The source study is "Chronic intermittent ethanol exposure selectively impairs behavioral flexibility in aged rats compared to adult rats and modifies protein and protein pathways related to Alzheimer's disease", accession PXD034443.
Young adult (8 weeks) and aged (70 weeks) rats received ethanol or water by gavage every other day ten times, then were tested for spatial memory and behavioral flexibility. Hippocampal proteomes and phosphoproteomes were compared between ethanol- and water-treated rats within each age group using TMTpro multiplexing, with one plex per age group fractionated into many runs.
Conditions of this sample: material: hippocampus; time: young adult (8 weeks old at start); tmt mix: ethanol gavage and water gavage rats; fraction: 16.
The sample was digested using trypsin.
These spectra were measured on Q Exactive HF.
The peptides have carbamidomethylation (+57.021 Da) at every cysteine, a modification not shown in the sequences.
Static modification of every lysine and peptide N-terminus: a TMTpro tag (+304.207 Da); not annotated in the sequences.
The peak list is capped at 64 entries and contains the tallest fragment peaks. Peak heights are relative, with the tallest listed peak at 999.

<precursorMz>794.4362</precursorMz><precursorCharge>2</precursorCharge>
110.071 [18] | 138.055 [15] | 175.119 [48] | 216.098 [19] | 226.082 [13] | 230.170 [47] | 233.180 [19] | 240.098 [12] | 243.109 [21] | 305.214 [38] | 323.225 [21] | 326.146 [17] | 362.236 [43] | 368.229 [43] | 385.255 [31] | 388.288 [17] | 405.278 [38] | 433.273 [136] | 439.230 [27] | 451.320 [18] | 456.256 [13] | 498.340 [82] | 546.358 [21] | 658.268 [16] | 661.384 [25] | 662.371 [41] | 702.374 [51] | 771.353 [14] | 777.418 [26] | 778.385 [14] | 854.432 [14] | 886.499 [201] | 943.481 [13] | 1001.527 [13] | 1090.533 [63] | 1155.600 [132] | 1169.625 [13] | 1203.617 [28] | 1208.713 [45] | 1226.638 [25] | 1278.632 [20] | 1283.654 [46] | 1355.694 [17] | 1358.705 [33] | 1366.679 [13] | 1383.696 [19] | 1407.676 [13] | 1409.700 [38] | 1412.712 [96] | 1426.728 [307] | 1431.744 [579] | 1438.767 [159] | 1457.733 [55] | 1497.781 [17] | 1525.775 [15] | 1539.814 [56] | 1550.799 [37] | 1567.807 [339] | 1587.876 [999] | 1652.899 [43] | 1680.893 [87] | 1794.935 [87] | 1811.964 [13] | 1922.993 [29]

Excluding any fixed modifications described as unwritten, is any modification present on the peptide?
No.

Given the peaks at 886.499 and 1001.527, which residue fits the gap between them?
For a gap of 115.028, the match is aspartate (D), with residue mass 115.027.

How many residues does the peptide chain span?
Peptide length = 13 residues.

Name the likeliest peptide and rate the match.
GAPGDTSAELPLR (confidence 0.99)

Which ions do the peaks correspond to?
{"y1": 175.119, "cleaved tag": 305.214, "b1": 362.236, "y3-NH3": 368.229, "y3": 385.255, "a2": 405.278, "b2": 433.273, "y4": 498.340, "b5": 702.374, "y8": 886.499, "b8-H2O": 943.481, "y9": 1001.527, "b9": 1090.533, "y11": 1155.600, "b10": 1203.617, "y12": 1226.638}

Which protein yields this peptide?
Alpha-ketoglutarate-dependent dioxygenase alkB homolog 3 (Alkbh3, Q5XIC8), residues 283 to 295.